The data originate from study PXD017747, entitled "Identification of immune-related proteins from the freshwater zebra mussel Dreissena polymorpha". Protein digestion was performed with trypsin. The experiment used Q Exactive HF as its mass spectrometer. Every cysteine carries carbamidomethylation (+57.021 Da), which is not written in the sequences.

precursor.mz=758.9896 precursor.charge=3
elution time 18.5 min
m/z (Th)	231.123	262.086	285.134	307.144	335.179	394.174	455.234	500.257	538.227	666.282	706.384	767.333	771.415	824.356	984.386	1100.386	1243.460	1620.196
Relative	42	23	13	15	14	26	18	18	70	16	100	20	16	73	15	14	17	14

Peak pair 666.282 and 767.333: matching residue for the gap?
The gap equals 101.051 and corresponds to threonine (T), which has a residue mass of 101.048.

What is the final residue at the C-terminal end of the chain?
Lysine (K)

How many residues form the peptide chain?
Peptide length = 21 residues.

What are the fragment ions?
307.14 y2 +CK
394.17 y3 +S
538.23 y5 +GS
666.28 y6 +Q
767.33 y7 +T
824.36 y8 +G
984.39 y9 +C
1243.46 y12 +GSD
500.26 b4
771.42 b7 +AVT
335.18 b3-H2O
262.09 int. TC
285.13 int. HF

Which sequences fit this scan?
{"SKHFAVTCTGSDCGTQGSSCK": "99%"}

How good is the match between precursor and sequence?
Using the theoretical m/z of 758.9894, one obtains an error of +0.3 ppm.

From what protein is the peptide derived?
Uncharacterized protein (DPMN_031324, A0A9D4RH80), residues 2330 to 2350.